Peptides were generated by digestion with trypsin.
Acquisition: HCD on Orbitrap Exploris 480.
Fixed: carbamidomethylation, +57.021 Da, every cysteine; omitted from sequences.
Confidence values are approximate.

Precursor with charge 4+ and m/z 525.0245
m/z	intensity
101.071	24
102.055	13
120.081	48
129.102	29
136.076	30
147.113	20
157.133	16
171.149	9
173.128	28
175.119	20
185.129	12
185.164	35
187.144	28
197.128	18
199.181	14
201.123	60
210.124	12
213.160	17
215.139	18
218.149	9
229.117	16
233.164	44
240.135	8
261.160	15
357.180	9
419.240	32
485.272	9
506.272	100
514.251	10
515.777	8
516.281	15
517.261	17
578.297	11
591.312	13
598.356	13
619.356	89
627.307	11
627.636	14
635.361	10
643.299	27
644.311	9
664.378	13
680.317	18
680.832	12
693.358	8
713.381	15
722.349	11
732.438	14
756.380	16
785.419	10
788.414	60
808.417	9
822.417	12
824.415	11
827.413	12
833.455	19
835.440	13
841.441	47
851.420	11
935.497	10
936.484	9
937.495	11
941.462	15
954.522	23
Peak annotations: 175.119 is y1, 514.251 is y4, 643.299 is y5, 756.380 is y6, 827.413 is y7, 941.462 is y8, 578.297 is y10++, 693.358 is y12++, 101.071 is Imm-Q, 102.055 is Imm-E
Top hit: VNQIGSLTETLNAIEMAHR
ID confidence: fairly confident, 90%
Mass error: +0.2 ppm | Bond coverage: 8 of 18 | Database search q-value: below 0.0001 | Measured neutral mass: 2096.069 Da | Residues whose order the peaks leave open: V1-L7, T8-E9, T10-L11, M16-H18
Further peaks fit a co-eluting peptide: DLQKIDQIISPFR/3 at m/z 524.96, with 229.117 is b2, 419.240 is y3, 485.272 is b4, 506.272 is y4, 598.356 is b5, 619.356 is y5, 713.381 is b6, 732.438 is y6, 841.441 is b7, 954.522 is b8